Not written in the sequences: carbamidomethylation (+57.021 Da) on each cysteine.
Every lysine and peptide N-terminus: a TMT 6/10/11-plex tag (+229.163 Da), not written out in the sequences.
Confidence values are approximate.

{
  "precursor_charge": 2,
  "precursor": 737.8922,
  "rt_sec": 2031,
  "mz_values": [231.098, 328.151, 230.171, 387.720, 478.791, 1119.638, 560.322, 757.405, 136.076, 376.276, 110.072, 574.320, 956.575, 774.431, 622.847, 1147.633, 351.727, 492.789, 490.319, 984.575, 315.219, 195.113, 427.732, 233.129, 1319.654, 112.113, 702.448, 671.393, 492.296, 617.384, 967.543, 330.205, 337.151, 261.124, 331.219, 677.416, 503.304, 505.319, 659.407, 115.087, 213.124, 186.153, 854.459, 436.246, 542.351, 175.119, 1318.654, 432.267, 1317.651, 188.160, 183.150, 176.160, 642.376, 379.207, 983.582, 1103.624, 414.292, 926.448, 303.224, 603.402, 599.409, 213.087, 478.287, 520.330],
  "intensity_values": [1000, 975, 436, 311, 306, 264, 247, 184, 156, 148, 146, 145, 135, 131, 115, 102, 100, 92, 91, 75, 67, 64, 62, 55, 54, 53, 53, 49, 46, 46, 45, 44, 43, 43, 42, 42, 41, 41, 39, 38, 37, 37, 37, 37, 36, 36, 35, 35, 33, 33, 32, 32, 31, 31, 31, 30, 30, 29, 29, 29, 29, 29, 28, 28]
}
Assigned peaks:
m/z 231.098: y2
m/z 328.151: y3
m/z 331.219: b1
m/z 432.267: b2
m/z 503.304: b3
m/z 659.407: b4
m/z 774.431: b5
m/z 387.720: b5^2
m/z 436.246: b6^2
m/z 984.575: b7
m/z 492.789: b7^2
m/z 1147.633: b8
m/z 574.320: b8^2
m/z 622.847: b9^2
m/z 213.087: y2-18
m/z 642.376: b4-17
m/z 757.405: b5-17
m/z 379.207: b5-17^2
m/z 854.459: b6-17
m/z 427.732: b6-17^2
m/z 967.543: b7-17
m/z 303.224: a1
m/z 956.575: a7
m/z 1119.638: a8
m/z 195.113: internal-PP
m/z 233.129: internal-YP-28
m/z 261.124: internal-YP
m/z 136.076: imm. Y
m/z 230.171: tag ion
Assignment: TTARDPIYPPD [99%]
PTMs: only the fixed ones
Theoretical neutral mass: 1473.7666 Da
Mass error: +2.2 ppm
Intensity explained: 69%
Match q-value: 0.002
Measured neutral mass: 1473.770 Da

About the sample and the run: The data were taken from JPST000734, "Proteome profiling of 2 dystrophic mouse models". Source organism: Mus musculus. Sample details: strain: C57BL/6 background; material: tibialis anterior muscle; health: mixed: healthy and Duchenne muscular dystrophy models; multiplexed genotypes: wild type, mdx, mdx52 (3 mice each); fraction: IEF fraction 39. Proteins were subjected to digestion with trypsin. For these measurements the instrument was Q Exactive and fragmentation was done by HCD.